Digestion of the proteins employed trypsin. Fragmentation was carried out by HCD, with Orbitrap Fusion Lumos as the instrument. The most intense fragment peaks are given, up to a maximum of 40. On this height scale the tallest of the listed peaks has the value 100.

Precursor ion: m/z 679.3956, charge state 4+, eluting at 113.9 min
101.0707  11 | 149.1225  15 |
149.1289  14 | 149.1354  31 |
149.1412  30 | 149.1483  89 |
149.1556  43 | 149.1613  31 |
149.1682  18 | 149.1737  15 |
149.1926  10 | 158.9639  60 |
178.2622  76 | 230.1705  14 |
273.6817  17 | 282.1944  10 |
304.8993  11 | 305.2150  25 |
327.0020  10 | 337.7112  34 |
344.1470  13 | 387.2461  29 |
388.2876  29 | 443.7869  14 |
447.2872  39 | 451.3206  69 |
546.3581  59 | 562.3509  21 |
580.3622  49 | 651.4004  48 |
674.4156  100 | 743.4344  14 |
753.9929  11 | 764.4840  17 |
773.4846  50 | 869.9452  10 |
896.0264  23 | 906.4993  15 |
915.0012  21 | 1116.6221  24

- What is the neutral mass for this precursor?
  2713.553 Da [(m/z − 1.00728) × 4].

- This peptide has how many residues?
  16 residues long.

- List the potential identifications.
  (tmtpro)-AAVQVLDDIEK(tmtpro)C(cam)LAEK(tmtpro) (99%)

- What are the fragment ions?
  101.0707 (Imm-Q), 305.2150 (intact tag), 344.1470 (LDD internal), 447.2872 (b2), 451.3206 (y1), 546.3581 (b3), 562.3509 (y2-H2O), 580.3622 (y2), 651.4004 (y3), 674.4156 (b4), 743.4344 (y7 2+), 764.4840 (y4), 773.4846 (b5), 896.0264 (b11 2+), 906.4993 (y5-H2O), 915.0012 (y10 2+), 1116.6221 (b8)

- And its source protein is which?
  Methylmalonyl-CoA mutase, mitochondrial (Mmut, P16332), residues 729 to 744.

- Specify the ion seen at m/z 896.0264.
  What appears at m/z 896.0264 is b11 2+, namely the first 11 residues (AAVQVLDDIEK), charge 2+.